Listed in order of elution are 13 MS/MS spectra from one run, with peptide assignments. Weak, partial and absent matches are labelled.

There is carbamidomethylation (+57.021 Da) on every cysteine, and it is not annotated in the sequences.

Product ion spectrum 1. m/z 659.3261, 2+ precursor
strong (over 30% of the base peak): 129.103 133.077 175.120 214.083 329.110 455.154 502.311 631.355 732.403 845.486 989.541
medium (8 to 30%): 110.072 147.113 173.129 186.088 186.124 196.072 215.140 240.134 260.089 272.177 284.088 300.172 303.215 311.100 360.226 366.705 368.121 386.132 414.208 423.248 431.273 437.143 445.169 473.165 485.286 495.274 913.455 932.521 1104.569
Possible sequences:
1. [Formyl]-NADGSLTEAQKR, 0.90
Formula: C52H88N18O22 | Theoretical neutral mass: 1316.6321 Da
Fragment assignments: y6 (732.403); b2 (214.083); y7 (845.486); y1 (175.120); y9 (989.541); y4 (502.311); y5 (631.355); b3 (329.110); b5-18 (455.154); a2 (186.088); b4 (386.132); y10 (1104.569); y8 (932.521); b3-18 (311.100); y9(2+) (495.274); b5 (473.165); y3 (431.273); b4-18 (368.121); b2-18 (196.072); y2 (303.215); a5 (445.169); y7(2+) (423.248); y6(2+) (366.705); y4-17 (485.286); internal-LT (215.140); internal-DGS (260.089)

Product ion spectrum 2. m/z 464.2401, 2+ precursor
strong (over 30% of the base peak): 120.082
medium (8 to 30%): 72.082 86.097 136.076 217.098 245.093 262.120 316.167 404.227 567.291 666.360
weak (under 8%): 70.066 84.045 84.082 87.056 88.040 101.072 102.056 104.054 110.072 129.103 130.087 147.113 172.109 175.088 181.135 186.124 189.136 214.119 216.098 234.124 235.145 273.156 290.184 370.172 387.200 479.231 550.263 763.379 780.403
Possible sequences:
1. FNVYNTR[Methyl], 0.90
Formula: C42H62N12O12 | Theoretical neutral mass: 926.4610 Da | From protein: Strongly similar to cd1 nitrite reductase NirS (nirS, Q1Q4F5)
Fragment assignments: immonium F (120.082); y4 (567.291); b2 (262.120); y5 (666.360); y3 (404.227); b2-17 (245.093); immonium V (72.082); immonium Y (136.076); y6 (780.403); y3-17 (387.200); y2-17 (273.156); internal-NV-28 (186.124); a2 (234.124); y2 (290.184); y1-17 (172.109); y6-17 (763.379); y1 (189.136); internal-NT (216.098); internal-NV (214.119); y4-17 (550.263); immonium N (87.056)

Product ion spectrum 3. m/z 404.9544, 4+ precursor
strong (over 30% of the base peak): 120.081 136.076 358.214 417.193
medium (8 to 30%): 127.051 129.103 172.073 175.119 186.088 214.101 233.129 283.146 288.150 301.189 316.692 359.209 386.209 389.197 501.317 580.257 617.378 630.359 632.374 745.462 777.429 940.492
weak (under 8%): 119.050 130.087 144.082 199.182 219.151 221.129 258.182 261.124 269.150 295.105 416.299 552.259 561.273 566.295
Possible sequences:
1. RMEYPYFESR[Methyl]PK, 0.60
2. something unlisted, 0.40
Fragment assignments: immonium Y (136.076); b3 (417.193); immonium F (120.081); internal-YP-28 (233.129); y6 (777.429); y5 (630.359); a3 (389.197); y4 (501.317); b4 (580.257); y1-18 (129.103); y7 (940.492); b2 (288.150); a4 (552.259); internal-YP (261.124); y1-17 (130.087)

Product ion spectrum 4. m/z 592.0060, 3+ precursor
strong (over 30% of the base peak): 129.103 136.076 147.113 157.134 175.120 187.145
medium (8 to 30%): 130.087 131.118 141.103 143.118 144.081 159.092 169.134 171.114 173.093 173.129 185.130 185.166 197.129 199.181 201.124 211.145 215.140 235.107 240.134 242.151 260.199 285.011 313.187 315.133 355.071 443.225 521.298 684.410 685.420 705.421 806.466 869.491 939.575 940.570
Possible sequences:
1. AILEKN[Deamidated]GAAVTIASSSLK, 0.85
2. something unlisted, 0.15
Formula: C77H136N20O27 | Theoretical neutral mass: 1772.9884 Da
Fragment assignments: y1-18 (129.103); a2 (157.134); y1 (147.113); y8 (806.466); b2 (185.130); y1-17 (130.087); internal-AAV (242.151); y5 (521.298); internal-N[Deamidated]GAA (315.133); y7 (705.421); y2 (260.199)

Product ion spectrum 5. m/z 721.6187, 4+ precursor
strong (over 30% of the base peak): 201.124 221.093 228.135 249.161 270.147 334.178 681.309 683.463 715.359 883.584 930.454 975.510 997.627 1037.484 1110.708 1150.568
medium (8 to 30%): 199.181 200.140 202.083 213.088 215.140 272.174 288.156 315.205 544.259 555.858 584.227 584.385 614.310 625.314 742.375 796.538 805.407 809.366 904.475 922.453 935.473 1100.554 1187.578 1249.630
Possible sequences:
1. SLSIQPDQQDIKENVSGLSQTAQMHK selected as M+1, 0.85
2. something unlisted, 0.15
Formula: C120H200N36O44S | Theoretical neutral mass: 2881.4240 Da
Fragment assignments: b2 (201.124); b3-18 (270.147); y8 (930.454); y6 (715.359); b3 (288.156); y11 (1187.578); y5 (614.310); y10 (1100.554)

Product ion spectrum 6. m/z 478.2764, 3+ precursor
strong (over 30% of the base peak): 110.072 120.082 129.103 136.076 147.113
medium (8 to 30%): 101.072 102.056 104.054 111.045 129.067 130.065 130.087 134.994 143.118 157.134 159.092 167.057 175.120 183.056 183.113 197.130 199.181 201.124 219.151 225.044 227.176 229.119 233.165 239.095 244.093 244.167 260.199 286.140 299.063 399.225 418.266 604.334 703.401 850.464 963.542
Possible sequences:
1. AGDLLLFVADKE[Methyl]K, 0.60
2. AGDLLLFVADK[Methyl]EK, 0.25
These differ only in where the modification sits.
From protein: Aspartate--tRNA(Asp/Asn) ligase (aspS, Q1PXT3)
Fragment assignments (top candidate): immonium F (120.082); y1-18 (129.103); y1 (147.113); y3-17(2+) (201.124); internal-GDL (286.140); y5 (604.334); y1-17 (130.087); b2 (129.067); y7 (850.464); y6 (703.401); a2 (101.072); b3 (244.093); y8 (963.542); y3 (418.266); internal-GDLL (399.225)

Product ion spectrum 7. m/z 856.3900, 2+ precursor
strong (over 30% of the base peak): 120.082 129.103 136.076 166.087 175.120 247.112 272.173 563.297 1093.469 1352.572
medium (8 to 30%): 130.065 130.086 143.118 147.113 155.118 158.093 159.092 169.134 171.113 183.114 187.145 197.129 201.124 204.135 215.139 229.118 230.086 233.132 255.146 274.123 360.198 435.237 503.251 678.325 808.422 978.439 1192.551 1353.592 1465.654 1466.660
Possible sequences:
1. VM[Oxidation]ICVDNWDGAYPR, 0.99
Formula: C74H110N20O23S2 | Theoretical neutral mass: 1710.7494 Da | From protein: Hydrazine synthase subunit alpha (kuste2861, Q1Q0T2)
Fragment assignments: b2 (247.112); y5 (563.297); y1 (175.120); immonium Y (136.076); y2 (272.173); y11 (1352.572); y9 (1093.469); y12 isotope (1466.660); y10 (1192.551); y8 (978.439); y2-17 (255.146); b2-64 (183.114); b3 (360.198); y12 (1465.654); internal-IC (274.123); y3 (435.237); y6 (678.325); immonium W (159.092); y1-17 (158.093)

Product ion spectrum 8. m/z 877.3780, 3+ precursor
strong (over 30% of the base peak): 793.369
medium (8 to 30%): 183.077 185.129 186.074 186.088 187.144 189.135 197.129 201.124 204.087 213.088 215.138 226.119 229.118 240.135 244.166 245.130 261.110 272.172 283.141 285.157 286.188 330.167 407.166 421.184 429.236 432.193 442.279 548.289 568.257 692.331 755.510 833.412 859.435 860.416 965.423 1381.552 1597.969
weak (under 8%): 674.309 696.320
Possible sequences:
1. NAVGDEKYVICN[Deamidated]GDEGDPGAFMDR, 0.90
Formula: C109H164N30O42S2 | Theoretical neutral mass: 2629.1061 Da
Fragment assignments: y7 (793.369); b2 (186.088); b3 (285.157); internal-PGA (226.119); y13 (1381.552); y4 (568.257); y3 (421.184); y9 (965.423); y6 (696.320); b12-17(2+) (674.309)

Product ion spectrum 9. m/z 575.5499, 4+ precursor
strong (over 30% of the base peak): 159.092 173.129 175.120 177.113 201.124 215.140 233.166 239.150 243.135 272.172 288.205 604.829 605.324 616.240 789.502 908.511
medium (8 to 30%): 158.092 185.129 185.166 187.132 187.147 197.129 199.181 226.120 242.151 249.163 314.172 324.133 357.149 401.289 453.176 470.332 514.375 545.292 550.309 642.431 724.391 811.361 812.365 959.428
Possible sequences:
1. EGHEYPVFIQGDHFQIILR selected as M+1, 0.98
Formula: C107H156N28O29 | Theoretical neutral mass: 2297.1593 Da | From protein: Putative fructose-biphosphate aldolase (fba, Q1PYR9)
Fragment assignments: y1 (175.120); y10-17(2+) (605.324); b5 (616.240); y6 (789.502); y10-18(2+) (604.829); y2 (288.205); b7 (812.365); y5 (642.431); internal-PV (197.129); y3 (401.289); b4 (453.176); y1-17 (158.092); b8 (959.428); b3 (324.133); y4 (514.375); b6(2+) (357.149); internal-IQ (242.151)

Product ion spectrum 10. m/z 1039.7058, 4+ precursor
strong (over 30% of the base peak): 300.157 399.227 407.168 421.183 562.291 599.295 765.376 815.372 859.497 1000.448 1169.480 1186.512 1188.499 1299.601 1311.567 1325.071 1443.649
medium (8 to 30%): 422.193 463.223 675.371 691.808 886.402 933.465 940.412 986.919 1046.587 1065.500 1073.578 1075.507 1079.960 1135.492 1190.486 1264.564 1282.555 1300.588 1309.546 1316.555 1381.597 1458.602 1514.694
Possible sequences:
1. VLADYIEETDADGNPTAGYWNDNDAGSLGENASENNHSK selected as M+2, 0.85
2. something unlisted, 0.15
Formula: C173H253N49O71 | Theoretical neutral mass: 4152.7693 Da | From protein: Hypothetical cytochrome protein (KSMBR1_0333, Q1Q4U6)
Fragment assignments: y11 (1186.512); y14 (1443.649); y9 (1000.448); b5 (562.291); y12 (1299.601); y7 (815.372); b4 (399.227); y5 (599.295); y11-17 (1169.480); internal-LAD (300.157); y20(2+) (1079.960); y15 (1514.694); internal-LADY (463.223); y27(3+) (940.412); y12-17 (1282.555); y8 (886.402); y19(2+) (986.919); b6 (675.371); y26(2+) (1381.597); b8 (933.465); y28-18(2+) (1458.602)

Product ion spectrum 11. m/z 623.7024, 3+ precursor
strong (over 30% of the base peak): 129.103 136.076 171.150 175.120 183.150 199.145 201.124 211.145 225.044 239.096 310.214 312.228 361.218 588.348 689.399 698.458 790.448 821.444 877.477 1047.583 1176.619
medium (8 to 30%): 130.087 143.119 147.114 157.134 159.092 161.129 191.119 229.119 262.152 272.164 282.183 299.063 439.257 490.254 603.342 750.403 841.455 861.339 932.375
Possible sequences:
1. VVLAPLVEGISTTNIVSR selected as M+1, 0.99
Formula: C83H146N22O26 | Theoretical neutral mass: 1867.0779 Da | From protein: Bifunctional protein HldE (rfaE, Q1Q226)
Fragment assignments: y8 (877.477); a2 (171.150); b2 (199.145); internal-PL (211.145); internal-PL-28 (183.150); y1 (175.120); y3 (361.218); internal-PLV (310.214); y6 (689.399); b3 (312.228); y7 (790.448); internal-IS (201.124); y5 (588.348); y10 (1047.583); y11 (1176.619); internal-PLVE (439.257); y2 (262.152); internal-VE (229.119); internal-LAP (282.183)

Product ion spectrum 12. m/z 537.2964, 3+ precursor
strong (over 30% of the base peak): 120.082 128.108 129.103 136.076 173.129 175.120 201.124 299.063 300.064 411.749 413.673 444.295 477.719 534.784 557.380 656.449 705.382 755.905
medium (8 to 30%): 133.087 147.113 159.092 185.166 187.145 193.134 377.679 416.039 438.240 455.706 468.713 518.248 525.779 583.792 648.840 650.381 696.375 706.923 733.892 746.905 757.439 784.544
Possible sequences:
1. VTILDMDKVLGLVR, carrying a calcium ion in place of two protons (+37.947 Da) at an undetermined site, 0.90
Fragment assignments: y5 (557.380); y4 (444.295); y1 (175.120); b8(2+) (477.719); y9(2+) (534.784); a2 (173.129); y6 (656.449); b2 (201.124); y13(2+) (755.905); y12(2+) (705.382); y7 (784.544); b9-18(2+) (518.248); y11(2+) (648.840); y9-18(2+) (525.779); y12-18(2+) (696.375); b10(2+) (583.792); b8-18(2+) (468.713); y13-18(2+) (746.905)

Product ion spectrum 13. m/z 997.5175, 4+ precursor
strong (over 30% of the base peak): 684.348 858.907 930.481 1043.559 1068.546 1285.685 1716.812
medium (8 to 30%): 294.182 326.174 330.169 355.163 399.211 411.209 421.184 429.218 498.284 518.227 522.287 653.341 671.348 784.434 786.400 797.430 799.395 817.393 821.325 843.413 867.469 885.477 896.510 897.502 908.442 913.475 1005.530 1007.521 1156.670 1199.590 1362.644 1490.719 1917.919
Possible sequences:
1. KGVEMANSILLEPIMSIEITVPEQYMGDVIGEVHSR selected as M+2, 0.90
Formula: C174H286N44O56S3 | Theoretical neutral mass: 3984.0046 Da | From protein: Elongation factor G (fusA, Q1Q141)
Fragment assignments: y15 (1716.812); b9 (930.481); b12 (1285.685); b10 (1043.559); y15(2+) (858.907); y6 (684.348); y10 (1068.546); y11 (1199.590); internal-PEQ (355.163); internal-VPE (326.174); internal-PIMSIE (671.348); y8 (896.510); b8 (817.393); y7 (797.430); y12 (1362.644); y3 (399.211); y4 (498.284); y16(2+) (908.442); internal-PEQY (518.227); internal-PIMS (429.218); internal-SIE (330.169); y13 (1490.719); b10(2+) (522.287); b8-18 (799.395)

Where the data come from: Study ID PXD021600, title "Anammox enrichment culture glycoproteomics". Species listed for the study: Candidatus Kuenenia stuttgartensis and Candidatus Brocadia sapporoensis. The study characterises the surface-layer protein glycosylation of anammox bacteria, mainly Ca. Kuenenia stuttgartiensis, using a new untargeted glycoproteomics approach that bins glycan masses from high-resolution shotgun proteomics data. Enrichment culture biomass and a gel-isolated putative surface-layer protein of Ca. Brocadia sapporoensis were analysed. The sample: material: enrichment culture biomass. Enzyme used for proteolysis: trypsin. Instrument: Q Exactive; fragmentation: HCD.